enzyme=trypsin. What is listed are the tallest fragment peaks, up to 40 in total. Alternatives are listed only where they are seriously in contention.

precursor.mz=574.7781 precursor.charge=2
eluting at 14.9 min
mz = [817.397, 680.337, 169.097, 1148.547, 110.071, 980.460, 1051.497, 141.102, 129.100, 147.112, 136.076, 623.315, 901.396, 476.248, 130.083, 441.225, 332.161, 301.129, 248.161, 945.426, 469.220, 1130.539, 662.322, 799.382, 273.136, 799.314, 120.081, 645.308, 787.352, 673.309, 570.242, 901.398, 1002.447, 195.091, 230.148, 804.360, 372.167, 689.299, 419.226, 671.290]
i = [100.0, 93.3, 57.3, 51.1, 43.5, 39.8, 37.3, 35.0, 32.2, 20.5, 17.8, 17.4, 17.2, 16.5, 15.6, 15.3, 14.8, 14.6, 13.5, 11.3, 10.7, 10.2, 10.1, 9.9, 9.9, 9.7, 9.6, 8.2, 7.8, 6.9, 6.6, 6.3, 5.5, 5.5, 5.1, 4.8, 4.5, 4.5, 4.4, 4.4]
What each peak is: y1 +K = 147.11, y2 +T = 248.16, y4 +GN = 419.23, y5 +G = 476.25, y6 +F = 623.32, y7 +G = 680.34, y8 +H = 817.40, y9 +Y = 980.46, y10 +A = 1051.50, b2 +PA = 169.10, b3 +Y = 332.16, b4 +H = 469.22, b6 +GF = 673.31, b8 +GG = 787.35, b9 +N = 901.40, b10 +T = 1002.45, y2-H2O = 230.15, y7-H2O = 662.32, y8-H2O = 799.38, a2 = 141.10, a4 = 441.23, p = 1148.55, int YH-CO = 273.14, int YH = 301.13, int AYH = 372.17, imm. H = 110.07, imm. F = 120.08, imm. Y = 136.08
Likeliest peptide: PAYHGFGGNTK
P(correct): 99%
Modified residues: none
Theoretical neutral mass: 1147.5411 Da
Cleavages seen: 10 of 10
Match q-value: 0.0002